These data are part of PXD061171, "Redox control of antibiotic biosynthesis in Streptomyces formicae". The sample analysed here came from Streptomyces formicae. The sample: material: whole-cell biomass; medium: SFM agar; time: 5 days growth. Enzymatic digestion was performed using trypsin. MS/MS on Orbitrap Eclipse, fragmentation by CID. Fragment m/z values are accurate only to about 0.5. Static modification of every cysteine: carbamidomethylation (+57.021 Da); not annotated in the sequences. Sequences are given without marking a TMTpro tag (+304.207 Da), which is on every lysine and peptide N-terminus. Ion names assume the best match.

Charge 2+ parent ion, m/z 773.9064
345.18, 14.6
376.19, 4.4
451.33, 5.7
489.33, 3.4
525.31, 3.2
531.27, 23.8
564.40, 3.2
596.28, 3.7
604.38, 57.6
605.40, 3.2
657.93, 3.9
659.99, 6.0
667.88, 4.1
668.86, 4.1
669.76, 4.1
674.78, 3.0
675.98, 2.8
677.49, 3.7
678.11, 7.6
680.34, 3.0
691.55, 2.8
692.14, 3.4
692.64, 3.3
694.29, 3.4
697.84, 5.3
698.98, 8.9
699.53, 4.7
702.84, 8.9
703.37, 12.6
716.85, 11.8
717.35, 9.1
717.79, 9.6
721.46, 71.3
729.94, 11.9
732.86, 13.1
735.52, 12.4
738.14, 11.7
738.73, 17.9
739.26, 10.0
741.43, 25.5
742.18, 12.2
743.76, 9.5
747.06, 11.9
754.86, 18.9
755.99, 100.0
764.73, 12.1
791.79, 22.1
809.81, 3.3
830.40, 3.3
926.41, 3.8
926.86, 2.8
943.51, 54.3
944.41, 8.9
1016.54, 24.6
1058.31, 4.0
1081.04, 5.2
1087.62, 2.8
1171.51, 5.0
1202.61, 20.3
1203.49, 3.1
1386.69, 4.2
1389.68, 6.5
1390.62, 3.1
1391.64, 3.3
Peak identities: 345.18 -> y3, 531.27 -> y5, 717.35 -> y7, 943.51 -> y9, 1171.51 -> y11, 376.19 -> b1, 489.33 -> b2, 604.38 -> b3, 830.40 -> b5, 1016.54 -> b7, 1087.62 -> b8, 1202.61 -> b9, 926.41 -> y9-NH3, 764.73 -> p-H2O²⁺, 605.40 -> b3 iso1, 944.41 -> y9 iso1, 1203.49 -> b9 iso1
Rank 1: ALDPEADADGIR (prob. 0.99)
PTMs: only the fixed ones
Formula: C59[13C]7H108N16[15N]2O24
Share of listed intensity explained: 33%
Bonds covered: 7 of 11
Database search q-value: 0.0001
Protein: DUF3037 domain-containing protein (KY5_1081c, A0A291Q304)
Position in protein: 56-67
Measured neutral mass: 1545.798 Da
Residues the ladder does not order: P4-E5, A6-D7, G10-R12